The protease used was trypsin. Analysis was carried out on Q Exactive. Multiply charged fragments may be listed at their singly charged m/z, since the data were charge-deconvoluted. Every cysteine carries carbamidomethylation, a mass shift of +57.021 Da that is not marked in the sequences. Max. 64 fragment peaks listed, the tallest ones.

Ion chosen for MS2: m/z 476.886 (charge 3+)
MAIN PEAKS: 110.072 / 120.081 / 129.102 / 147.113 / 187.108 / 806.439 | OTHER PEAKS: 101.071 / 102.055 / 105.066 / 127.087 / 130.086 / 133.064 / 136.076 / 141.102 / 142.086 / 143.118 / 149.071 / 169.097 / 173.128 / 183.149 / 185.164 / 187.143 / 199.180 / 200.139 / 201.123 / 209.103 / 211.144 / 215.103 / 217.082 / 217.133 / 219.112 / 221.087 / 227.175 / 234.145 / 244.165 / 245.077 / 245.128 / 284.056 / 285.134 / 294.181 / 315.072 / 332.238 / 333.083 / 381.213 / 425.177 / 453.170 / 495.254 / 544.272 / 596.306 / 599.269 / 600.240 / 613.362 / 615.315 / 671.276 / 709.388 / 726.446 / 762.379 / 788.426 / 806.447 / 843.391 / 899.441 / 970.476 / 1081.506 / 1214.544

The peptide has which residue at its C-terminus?
Lysine (K)

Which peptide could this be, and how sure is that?
DVDEAHFAYSFK
Conf.: 99%

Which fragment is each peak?
a2: 187.108
imm. F: 120.081
y1-H2O: 129.102
y1: 147.113
imm. H: 110.072
y7: 899.441
y1-NH3: 130.086
y10: 1214.544
y6: 762.379
imm. Y: 136.076
y5: 615.315
y3: 381.213
DE internal: 245.077
DEAH internal: 453.170
b2: 215.103
DE-CO internal: 217.082
y2: 294.181
y8: 970.476
y9-H2O: 1081.506
AH internal: 209.103
imm. E: 102.055
y4: 544.272
FA internal: 219.112
HF internal: 285.134
y10-NH3(2+): 599.269